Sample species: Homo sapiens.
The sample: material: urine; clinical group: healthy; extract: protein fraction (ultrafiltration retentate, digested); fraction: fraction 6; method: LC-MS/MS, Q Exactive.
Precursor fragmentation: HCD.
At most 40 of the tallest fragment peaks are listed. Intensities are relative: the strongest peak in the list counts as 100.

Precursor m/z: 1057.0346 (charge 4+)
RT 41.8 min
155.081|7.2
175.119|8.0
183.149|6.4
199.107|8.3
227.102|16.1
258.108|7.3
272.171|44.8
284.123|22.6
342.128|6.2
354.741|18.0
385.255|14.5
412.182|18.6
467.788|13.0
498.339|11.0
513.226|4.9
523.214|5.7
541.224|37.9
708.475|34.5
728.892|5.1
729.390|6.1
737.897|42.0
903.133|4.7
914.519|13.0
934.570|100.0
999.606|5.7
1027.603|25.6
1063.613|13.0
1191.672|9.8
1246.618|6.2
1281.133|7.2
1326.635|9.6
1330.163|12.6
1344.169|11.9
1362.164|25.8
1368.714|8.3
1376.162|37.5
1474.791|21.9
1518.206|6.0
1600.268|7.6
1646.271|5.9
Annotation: {"175.119": "y1", "272.171": "y2", "385.255": "y3", "498.339": "y4", "708.475": "y6", "354.741": "y6^2", "934.570": "y8", "467.788": "y8^2", "1063.613": "y9", "1191.672": "y10", "1474.791": "y13", "737.897": "y13^2", "914.519": "b9", "1027.603": "b10", "1368.714": "b13", "1246.618": "b23^2", "1326.635": "b24^2", "1376.162": "b25^2", "1646.271": "b30^2", "728.892": "y13-H2O^2", "729.390": "y13-NH3^2", "999.606": "a10", "155.081": "PG internal", "199.107": "PE-CO internal", "227.102": "PE internal", "258.108": "EQ internal", "284.123": "PGE internal", "342.128": "PED internal", "412.182": "PGEQ internal", "541.224": "PGEQE internal"}
Best hit: FRVVAQGVGIPEDSIFTM[Oxidation]ADRGEC[Carbamidomethyl]VPGEQEPEPILIPR
How sure: 0.90
Formula: C185H294N50O59S2; Calculated mass: 4224.0984 Da; Mass error: +2.6 ppm; Explained intensity: 86%; Source protein: Protein AMBP (AMBP, P02760); Residues: 165-202; Organism: Homo sapiens; Neutral mass: 4224.109 Da; Order not shown by the fragments: F1-G9, P11-D13, S14-E23, P26-E28, P31-E32, P33-I34